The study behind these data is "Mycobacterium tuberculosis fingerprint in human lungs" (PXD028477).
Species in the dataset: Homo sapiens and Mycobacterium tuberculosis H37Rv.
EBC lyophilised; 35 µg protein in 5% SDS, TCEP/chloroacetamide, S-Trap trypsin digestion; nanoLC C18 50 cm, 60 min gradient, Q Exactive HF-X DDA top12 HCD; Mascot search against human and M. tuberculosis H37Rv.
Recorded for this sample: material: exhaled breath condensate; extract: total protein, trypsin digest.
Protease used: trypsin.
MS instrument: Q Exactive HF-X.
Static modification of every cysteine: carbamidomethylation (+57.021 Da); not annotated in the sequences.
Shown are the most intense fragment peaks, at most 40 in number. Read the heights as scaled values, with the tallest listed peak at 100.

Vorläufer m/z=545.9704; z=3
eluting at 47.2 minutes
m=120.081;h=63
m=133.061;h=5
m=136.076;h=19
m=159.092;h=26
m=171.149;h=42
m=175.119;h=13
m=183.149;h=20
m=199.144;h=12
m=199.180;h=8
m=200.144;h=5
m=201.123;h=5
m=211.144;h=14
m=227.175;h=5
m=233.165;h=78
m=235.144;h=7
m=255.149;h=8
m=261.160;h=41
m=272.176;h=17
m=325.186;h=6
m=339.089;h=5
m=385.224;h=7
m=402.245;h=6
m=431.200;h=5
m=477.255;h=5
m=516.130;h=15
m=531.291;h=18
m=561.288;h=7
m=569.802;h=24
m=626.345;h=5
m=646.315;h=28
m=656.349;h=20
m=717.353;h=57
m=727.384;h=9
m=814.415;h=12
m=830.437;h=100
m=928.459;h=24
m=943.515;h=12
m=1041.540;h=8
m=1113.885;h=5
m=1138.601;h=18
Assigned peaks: 159.09 -> imm W, 171.15 -> a2, 175.12 -> y1, 199.14 -> b2, 325.19 -> int. PLN, 385.22 -> b3, 561.29 -> y11-NH3++, 569.80 -> y11++, 626.35 -> y12++, 656.35 -> y6, 727.38 -> y7, 814.42 -> y8, 928.46 -> y9, 1041.54 -> y10, 1138.60 -> y11
Likeliest peptide: VVWLPLNSAGSTVHR
P(correct): 99%
Molecular formula: C74H118N22O20
Error: +0.1 ppm
Share of listed intensity explained: 30%
Bond coverage: 9 of 14
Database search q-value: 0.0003
Species: Mycobacterium tuberculosis
Precursor neutral mass: 1634.889 Da
Residues the ladder does not order: G10-H14